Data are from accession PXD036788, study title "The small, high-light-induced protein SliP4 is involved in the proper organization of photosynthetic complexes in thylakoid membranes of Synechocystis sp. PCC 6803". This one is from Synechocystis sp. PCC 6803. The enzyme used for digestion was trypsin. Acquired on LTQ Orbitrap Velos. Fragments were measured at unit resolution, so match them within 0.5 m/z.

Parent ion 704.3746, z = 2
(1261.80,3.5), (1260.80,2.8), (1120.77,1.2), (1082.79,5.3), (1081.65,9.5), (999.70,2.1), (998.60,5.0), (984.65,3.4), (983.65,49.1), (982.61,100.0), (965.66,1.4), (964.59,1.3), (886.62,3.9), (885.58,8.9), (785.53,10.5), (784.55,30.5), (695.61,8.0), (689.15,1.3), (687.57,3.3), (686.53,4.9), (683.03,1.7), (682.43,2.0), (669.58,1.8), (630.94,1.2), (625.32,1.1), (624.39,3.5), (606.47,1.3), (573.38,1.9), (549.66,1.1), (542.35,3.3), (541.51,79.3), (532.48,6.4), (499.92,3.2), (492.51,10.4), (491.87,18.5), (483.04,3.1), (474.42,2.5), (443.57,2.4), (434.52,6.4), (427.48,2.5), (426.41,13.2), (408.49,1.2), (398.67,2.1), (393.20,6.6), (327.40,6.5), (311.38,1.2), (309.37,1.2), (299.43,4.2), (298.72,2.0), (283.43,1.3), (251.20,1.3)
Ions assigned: nothing assigned
Possible identities: none found